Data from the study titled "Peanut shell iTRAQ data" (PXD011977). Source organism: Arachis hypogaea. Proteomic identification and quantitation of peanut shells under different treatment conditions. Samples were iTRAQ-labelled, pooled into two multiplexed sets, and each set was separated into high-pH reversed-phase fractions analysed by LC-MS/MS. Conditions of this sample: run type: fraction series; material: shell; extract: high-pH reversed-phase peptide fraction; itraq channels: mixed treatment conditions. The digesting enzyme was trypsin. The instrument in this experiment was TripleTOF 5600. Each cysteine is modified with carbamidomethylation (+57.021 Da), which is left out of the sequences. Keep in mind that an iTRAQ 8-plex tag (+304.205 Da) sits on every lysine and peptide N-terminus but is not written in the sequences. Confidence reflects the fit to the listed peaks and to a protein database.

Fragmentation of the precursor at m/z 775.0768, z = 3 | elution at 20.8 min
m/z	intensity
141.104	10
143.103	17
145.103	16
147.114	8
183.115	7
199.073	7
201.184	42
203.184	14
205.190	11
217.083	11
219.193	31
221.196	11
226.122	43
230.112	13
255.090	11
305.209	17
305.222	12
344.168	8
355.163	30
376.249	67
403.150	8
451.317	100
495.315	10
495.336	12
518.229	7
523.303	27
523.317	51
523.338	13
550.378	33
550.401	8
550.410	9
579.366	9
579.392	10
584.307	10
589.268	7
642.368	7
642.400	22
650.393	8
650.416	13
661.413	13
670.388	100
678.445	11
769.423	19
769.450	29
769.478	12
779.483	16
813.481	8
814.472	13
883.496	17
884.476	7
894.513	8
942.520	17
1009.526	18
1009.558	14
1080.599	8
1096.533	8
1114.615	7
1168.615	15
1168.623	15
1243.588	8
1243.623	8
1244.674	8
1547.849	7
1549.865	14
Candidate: AFFVNSGSEAN(+0.98)DTQVK (80%) / AFFVNSGSEANDTQVK via the M+1 peak (15%)
Identified fragments (best match): y1 (451.317), y2 (550.378), y3 (678.445), y4 (779.483), y5 (894.513), y6 (1009.558), y7 (1080.599), b1 (376.249), b2 (523.317), b3 (670.388), b4 (769.450), b5 (883.496), b9 (1243.623), y3-NH3 (661.413), b7-H2O (1009.526), a2 (495.315), a3 (642.400), internal SE-H2O (199.073), internal SE (217.083), internal TQ (230.112)